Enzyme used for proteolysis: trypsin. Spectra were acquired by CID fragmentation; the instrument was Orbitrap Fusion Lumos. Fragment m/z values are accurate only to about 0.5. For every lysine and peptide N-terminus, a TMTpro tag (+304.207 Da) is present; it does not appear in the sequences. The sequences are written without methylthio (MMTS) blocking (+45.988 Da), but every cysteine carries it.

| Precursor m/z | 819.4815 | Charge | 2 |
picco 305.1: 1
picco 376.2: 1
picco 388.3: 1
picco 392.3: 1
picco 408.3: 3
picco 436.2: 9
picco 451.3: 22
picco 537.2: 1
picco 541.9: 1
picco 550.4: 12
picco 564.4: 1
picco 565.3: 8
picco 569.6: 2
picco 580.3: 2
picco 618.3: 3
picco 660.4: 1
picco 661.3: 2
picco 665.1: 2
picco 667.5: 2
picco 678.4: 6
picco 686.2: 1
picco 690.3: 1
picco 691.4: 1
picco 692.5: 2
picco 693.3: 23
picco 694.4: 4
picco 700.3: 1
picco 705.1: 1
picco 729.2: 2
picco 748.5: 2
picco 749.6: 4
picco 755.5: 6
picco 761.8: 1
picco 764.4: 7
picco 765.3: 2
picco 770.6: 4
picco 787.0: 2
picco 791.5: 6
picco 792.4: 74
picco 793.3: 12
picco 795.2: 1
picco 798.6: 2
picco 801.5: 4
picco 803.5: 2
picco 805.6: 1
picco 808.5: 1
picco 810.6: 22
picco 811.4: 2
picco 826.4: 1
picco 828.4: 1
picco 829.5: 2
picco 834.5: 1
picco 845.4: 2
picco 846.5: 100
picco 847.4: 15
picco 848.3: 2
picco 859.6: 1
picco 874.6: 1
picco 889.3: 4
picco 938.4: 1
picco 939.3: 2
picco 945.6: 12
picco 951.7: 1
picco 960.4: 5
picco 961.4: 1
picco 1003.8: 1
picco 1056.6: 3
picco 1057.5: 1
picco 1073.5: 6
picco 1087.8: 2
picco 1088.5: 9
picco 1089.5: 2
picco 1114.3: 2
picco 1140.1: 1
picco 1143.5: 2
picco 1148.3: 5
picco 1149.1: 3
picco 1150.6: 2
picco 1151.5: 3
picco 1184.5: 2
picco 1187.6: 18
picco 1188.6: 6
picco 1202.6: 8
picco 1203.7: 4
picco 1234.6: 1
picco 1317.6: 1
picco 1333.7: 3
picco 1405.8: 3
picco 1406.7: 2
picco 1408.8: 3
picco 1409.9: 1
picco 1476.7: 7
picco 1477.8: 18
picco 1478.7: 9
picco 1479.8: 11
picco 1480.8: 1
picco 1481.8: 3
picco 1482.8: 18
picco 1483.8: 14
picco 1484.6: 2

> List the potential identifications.
MEQVPAQVK
Chance of being right: 0.99

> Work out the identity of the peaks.
846.5 = y5, 792.4 = b4, 693.3 = b3, 810.6 = parent-H2O²⁺, 451.3 = y1, 1187.6 = b8, 847.4 = y5 13C, 550.4 = y2, 793.3 = b4 13C, 945.6 = y6, 436.2 = b1, 1088.5 = b7, 565.3 = b2, 1202.6 = y8, 764.4 = a4, 678.4 = y3, 1188.6 = b8 13C, 1073.5 = y7, 960.4 = b6, 749.6 = y4, 1203.7 = y8 13C, 694.4 = b3 13C, 1056.6 = y7-NH3, 408.3 = a1, 661.3 = y3-NH3, 1089.5 = b7 13C, 1057.5 = y7-NH3 13C, 961.4 = b6 13C